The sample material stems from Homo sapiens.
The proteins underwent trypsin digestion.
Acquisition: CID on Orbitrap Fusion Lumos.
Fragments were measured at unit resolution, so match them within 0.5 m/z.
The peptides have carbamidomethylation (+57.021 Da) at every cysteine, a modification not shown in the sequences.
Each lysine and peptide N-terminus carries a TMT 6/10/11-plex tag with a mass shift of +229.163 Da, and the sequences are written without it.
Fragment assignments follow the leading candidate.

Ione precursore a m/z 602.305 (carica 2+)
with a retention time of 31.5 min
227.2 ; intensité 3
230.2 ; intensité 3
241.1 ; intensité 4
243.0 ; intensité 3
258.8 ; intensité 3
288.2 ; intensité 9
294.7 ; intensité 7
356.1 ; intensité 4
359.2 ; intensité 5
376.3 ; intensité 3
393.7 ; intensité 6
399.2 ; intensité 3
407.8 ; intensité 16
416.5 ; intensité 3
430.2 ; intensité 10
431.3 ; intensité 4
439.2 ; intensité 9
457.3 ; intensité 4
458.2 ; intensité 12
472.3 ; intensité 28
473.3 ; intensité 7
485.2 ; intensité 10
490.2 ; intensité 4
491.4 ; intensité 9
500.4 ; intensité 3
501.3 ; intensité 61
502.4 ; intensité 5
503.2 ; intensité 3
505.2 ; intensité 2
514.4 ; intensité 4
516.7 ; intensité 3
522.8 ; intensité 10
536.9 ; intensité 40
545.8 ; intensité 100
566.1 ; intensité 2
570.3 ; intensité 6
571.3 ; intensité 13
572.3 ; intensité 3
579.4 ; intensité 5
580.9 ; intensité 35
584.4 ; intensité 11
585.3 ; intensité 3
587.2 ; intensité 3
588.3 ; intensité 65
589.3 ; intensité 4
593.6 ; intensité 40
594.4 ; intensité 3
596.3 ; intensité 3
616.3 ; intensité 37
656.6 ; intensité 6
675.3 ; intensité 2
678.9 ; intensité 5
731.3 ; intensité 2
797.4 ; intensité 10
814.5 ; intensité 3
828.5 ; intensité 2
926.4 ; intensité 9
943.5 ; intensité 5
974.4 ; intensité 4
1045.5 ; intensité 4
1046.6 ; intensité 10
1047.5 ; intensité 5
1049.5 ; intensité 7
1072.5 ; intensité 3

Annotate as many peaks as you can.
616.3 is y5, 731.3 is y6, 588.3 is b3, 814.5 is b5, 407.8 is b5^2, 943.5 is b6, 472.3 is b6^2, 1072.5 is b7, 536.9 is b7^2, 243.0 is y2-18, 570.3 is b3-18, 571.3 is b3-17, 797.4 is b5-17, 926.4 is b6-17, 593.6 is precursor-18^2, 572.3 is b3-17 iso1, 589.3 is b3 iso1

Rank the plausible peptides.
SRDPEEEL
Certainty: probable

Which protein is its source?
DNA repair protein RAD51 homolog 3 (RAD51C, O43502), residues 369 to 376.

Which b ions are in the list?
b3, b5, b6 and b7.